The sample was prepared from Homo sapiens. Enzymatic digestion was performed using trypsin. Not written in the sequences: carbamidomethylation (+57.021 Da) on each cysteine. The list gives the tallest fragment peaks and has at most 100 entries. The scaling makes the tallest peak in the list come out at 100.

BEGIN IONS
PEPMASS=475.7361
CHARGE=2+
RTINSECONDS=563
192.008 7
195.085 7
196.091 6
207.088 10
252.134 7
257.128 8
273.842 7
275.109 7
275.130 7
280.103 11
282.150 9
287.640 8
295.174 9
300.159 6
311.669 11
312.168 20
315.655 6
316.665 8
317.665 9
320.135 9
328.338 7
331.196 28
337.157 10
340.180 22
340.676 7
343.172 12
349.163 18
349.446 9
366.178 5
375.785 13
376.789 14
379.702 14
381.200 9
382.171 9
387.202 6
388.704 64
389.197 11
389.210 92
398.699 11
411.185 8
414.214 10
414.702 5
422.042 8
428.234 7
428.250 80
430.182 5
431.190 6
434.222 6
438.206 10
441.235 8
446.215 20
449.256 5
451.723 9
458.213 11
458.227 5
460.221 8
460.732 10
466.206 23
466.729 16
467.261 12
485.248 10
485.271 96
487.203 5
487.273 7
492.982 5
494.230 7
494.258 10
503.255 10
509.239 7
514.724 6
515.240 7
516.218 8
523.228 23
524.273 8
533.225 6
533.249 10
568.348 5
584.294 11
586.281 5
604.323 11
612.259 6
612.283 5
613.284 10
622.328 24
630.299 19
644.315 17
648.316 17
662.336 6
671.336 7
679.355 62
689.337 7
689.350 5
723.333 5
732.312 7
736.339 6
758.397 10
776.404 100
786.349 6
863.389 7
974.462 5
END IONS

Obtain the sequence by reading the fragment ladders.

Precursor record: m/z 475.7361 | charge 2+ | neutral mass 949.458 Da.

Reading the y ions from the C-terminus, with water plus a proton (19.018) as the start:
y ion 331.196: +312.178 = unidentified residues
y ion 428.250: +97.054 = P
y ion 485.271: +57.021 = G
y ion 622.328: +137.057 = H
y ion 679.355: +57.027 = G
y ion 776.404: +97.049 = P
MH+ exceeds the last y ion by 174.06, corresponding to a mass that would fit S + S

The b ions, taken from the N-terminus, build up from a proton (1.007):
b ion 466.206: +465.199 = unidentified residues
b ion 523.228: +57.022 = G

The steps fix [174.06]PGHGP[312.178], where a mass stands for residues that they leave open.

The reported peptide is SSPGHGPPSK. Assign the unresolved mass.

- SS: calculated 174.064, observed 174.06
- PSK: calculated 312.180, observed 312.178
The whole peptide comes to 949.462 Da, against 949.458 measured.

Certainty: 99%
Fragment ions: 252.134: internal GPP | 311.669: y_6++ | 331.196: y_3 | 340.180: y_7++ | 349.163: internal PGHG | 379.702: y_8-H2O++ | 388.704: y_8++ | 428.250: y_4 | 438.206: a_5 | 446.215: internal PGHGP | 466.206: b_5 | 466.729: p-H2O++ | 467.261: y_5-H2O | 485.271: y_5 | 523.228: b_6 | 604.323: y_6-H2O | 622.328: y_6 | 662.336: y_7-NH3 | 679.355: y_7 | 758.397: y_8-H2O | 776.404: y_8 | 786.349: b_9-H2O